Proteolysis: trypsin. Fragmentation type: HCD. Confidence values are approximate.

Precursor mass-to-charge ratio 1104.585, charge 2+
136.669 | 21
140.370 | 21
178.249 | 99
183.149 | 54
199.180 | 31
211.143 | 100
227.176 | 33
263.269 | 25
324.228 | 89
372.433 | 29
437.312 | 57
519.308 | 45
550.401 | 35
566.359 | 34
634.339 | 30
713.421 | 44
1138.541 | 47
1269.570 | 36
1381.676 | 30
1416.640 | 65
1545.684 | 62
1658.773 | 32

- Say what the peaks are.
  internal-IP-CO (183.149); a2 (199.180); internal-IP (211.143); b2 (227.176); b3 (324.228); b4 (437.312); y5 (519.308); b5 (550.401); y6 (634.339); internal-PILLEF (713.421); y10 (1138.541); y11 (1269.570); y12 (1416.640); y13 (1545.684); y14 (1658.773)

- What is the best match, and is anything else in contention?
  - IIPILLEFMNNEFDSITAK	firm

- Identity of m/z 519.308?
  m/z 519.308 is assigned as y5, that is, the last 5 residues (SITAK), charge 1+.

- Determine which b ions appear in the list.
  b2, b3, b4 and b5.

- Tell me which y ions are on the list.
  y5, y6, y10, y11, y12, y13 and y14.

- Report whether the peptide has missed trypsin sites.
  Zero missed sites.